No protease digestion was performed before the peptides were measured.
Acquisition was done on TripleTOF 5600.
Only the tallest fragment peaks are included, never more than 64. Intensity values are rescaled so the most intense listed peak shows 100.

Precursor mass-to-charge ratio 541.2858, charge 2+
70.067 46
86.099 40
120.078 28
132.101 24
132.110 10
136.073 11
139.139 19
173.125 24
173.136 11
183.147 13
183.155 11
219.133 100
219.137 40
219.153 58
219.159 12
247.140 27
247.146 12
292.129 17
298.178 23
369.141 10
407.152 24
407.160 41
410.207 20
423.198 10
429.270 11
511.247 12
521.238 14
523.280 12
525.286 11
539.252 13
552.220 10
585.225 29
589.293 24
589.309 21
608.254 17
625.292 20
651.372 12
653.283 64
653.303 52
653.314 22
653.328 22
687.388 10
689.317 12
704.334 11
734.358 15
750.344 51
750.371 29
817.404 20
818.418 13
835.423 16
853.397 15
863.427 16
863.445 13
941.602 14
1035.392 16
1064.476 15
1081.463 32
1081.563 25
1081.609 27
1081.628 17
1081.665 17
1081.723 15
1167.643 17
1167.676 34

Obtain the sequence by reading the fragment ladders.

The precursor at m/z 541.2858 with charge 2+ has a neutral mass of 1080.557 Da.

y ladder from the C-terminus, baseline water + proton = 19.018:
y1 132.101: +113.083 = L/I
y2 219.133: +87.032 = S
y4 429.270: +210.137 = possibly L/I + P
y? 835.423: +406.153 = a gap that this step does not resolve
Gap between the last y ion and the whole peptide (MH+): 246.14 = possibly F + V

From the N-terminus, the b series, with one proton (1.007) as its origin:
b2 247.146: +246.139 = possibly F + V
b3 410.207: +163.061 = Y
b4 539.252: +129.045 = E
b5 653.283: +114.031 = N
b6 750.344: +97.061 = P
b7 863.427: +113.083 = L/I
Remainder from the last b ion to MH+ minus water: 200.13 = possibly L/I + S, or T + V

Together the steps give [gap 246.139]YENPLSL, with each open stretch written as its mass. Any L could be I.

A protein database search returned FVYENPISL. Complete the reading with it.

FV accounts for the 246.139 gap (calc. 246.137).
The whole peptide comes to 1080.549 Da, against 1080.557 measured.

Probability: 99%
Labelled peaks: 219.133 y2+, 653.283 b5+, 219.153 a2+, 750.344 b6+, 70.067 Imm-P, 86.099 Imm-L/I, 120.078 Imm-F, 132.101 y1+, 407.152 internal YEN, 298.178 internal PIS, 410.207 b3+, 817.404 y7-H2O+, 835.423 y7+, 863.427 b7+, 521.238 b4-H2O+, 539.252 b4+, 247.146 b2+, 429.270 y4+, 136.073 Imm-Y